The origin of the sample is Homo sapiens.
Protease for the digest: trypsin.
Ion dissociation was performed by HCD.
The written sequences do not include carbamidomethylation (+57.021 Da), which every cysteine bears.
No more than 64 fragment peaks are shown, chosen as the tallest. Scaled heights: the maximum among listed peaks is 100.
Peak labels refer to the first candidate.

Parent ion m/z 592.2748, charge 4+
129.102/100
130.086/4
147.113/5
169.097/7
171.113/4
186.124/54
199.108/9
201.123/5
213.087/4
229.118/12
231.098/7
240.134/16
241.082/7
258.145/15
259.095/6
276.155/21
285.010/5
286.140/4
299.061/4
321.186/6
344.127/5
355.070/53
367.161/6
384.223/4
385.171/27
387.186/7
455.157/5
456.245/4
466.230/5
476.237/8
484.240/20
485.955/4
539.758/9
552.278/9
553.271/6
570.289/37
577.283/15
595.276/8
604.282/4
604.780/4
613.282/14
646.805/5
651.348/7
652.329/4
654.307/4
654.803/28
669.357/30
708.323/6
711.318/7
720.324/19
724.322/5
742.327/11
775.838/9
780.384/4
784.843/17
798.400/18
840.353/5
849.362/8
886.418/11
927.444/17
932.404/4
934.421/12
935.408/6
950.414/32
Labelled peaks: 147.11 y1, 276.16 y2, 476.24 y4, 577.28 y5, 724.32 y6, 950.41 y8, 539.76 y9++, 604.28 y10++, 654.80 y11++, 720.32 y12++, 784.84 y13++, 849.36 y14++, 186.12 b2, 384.22 b4, 570.29 b6, 669.36 b7, 798.40 b8, 927.44 b9, 129.10 y1-H2O, 130.09 y1-NH3, 258.15 y2-H2O, 387.19 y3-H2O, 886.42 y8-CH4SO, 932.40 y8-H2O, 595.28 y10-H2O++, 711.32 y12-H2O++, 775.84 y13-H2O++, 840.35 y14-H2O++, 169.10 b2-NH3, 552.28 b6-H2O, 651.35 b7-H2O, 652.33 b7-NH3, 780.38 b8-H2O, 171.11 int. PT-CO, 199.11 int. PT, 201.12 int. EV-CO, 213.09 int. TE-H2O, 229.12 int. EV, 231.10 int. TE, 241.08 int. EE-H2O, 259.10 int. EE, 286.14 int. GEV, 385.17 int. PTGE, 456.25 int. TEKP, 484.24 int. EKPE, 613.28 int. PTGEVE, 604.78 y10++ isotope
Assignment: GKPTGEVEEMTEKPEM(ox)TAEEK
Posterior probability: 0.99
Elemental formula: C97H160N24O40S2
Error: +1.5 ppm
Matched intensity: 81%
From protein: Cilia- and flagella-associated protein 36 (CFAP36, Q96G28)
Taxon: Homo sapiens
Order not shown by the fragments: G1-K2, P3-T4, G5-E6, P14-E15, A18-E19